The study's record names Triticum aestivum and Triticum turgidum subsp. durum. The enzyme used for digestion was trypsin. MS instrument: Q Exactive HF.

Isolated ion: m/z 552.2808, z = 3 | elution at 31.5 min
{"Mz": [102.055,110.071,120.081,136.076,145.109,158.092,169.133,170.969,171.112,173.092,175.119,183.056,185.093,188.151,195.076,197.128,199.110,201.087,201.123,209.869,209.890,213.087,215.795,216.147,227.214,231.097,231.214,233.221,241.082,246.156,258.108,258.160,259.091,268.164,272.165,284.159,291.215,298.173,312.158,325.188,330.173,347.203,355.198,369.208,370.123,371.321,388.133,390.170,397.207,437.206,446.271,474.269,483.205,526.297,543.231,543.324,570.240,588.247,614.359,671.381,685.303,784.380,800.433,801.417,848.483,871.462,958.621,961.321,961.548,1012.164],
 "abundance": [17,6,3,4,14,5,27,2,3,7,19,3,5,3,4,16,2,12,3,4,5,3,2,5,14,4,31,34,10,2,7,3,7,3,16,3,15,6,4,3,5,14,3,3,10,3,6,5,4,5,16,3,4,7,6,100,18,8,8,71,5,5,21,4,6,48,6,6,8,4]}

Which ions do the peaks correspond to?
102.055 = a1, 158.092 = y1-NH3, 169.133 = internal PV-CO, 171.112 = internal VA, 173.092 = internal TA, 175.119 = y1, 185.093 = internal SP, 197.128 = internal PV, 201.087 = internal AE, 201.123 = internal LS, 231.097 = a2, 241.082 = b2-H2O, 246.156 = y2, 258.108 = internal AEG, 259.091 = b2, 268.164 = internal PVA, 272.165 = y5²⁺, 284.159 = internal SPV, 298.173 = internal LSP, 325.188 = internal GAPV, 330.173 = y3-NH3, 347.203 = y3, 355.198 = internal SPVA, 370.123 = b3-H2O, 388.133 = b3, 397.207 = internal PVAE, 446.271 = y4, 483.205 = b4-H2O, 526.297 = y5-NH3, 543.324 = y5, 570.240 = b5-H2O, 588.247 = b5, 614.359 = y6, 671.381 = y7, 685.303 = b6, 784.380 = b7, 800.433 = y8, 871.462 = y9

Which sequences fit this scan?
1) EEELSPVAEGAPVTAR (almost certain, 99%)

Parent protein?
Caleosin (TRITD_2Av1G227850, A0A9R1P0U6, Triticum turgidum), residues 11 to 26.

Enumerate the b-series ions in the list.
b2, b3, b5, b6 and b7.

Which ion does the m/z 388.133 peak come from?
m/z 388.133 is assigned as b3, that is, the first 3 residues (EEE), charge 1+.

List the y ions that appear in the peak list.
y1, y2, y3, y4, y5, y6, y7, y8 and y9.